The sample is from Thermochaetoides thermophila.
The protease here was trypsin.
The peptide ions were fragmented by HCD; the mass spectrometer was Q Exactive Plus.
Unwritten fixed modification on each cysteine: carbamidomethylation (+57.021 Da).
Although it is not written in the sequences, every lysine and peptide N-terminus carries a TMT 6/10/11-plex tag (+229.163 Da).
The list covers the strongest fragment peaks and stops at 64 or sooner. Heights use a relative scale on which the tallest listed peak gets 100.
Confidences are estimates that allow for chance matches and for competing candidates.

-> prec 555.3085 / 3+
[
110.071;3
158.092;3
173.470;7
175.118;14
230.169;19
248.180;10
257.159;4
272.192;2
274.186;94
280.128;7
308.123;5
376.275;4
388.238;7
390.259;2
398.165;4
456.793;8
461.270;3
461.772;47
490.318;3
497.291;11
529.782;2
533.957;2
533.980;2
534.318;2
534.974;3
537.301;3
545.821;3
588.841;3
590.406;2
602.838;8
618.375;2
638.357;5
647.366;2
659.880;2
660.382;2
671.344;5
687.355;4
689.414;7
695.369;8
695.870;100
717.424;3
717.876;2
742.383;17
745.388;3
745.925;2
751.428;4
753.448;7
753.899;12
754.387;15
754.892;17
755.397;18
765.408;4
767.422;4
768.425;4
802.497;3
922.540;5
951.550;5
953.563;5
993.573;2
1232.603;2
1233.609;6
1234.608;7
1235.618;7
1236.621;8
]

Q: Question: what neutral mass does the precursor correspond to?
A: With 1.00728 as the proton mass, (m/z − 1.00728) × 3 = 1662.904 Da.

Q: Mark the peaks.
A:
- y1, 175.118
- y2, 274.186
- y6, 671.344
- y7, 742.383
- b4, 922.540
- b4(2+), 461.772
- b5, 993.573
- b5(2+), 497.291
- b6(2+), 545.821
- b7(2+), 602.838
- b8(2+), 638.357
- b9(2+), 695.870
- y1-NH3, 158.092
- y2-NH3, 257.159
- b6-NH3(2+), 537.301
- b9-NH3(2+), 687.355
- DAPN internal, 398.165
- whole tag, 230.169

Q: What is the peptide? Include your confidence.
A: GKYDAPNADVR (99%)

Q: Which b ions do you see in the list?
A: b4, b5, b6, b7, b8 and b9.

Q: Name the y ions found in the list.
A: y1, y2, y6 and y7.

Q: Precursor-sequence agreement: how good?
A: Calculation gives m/z 555.3104, hence an error of -3.5 ppm.

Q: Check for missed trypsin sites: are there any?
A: Missed sites: 1, after K2.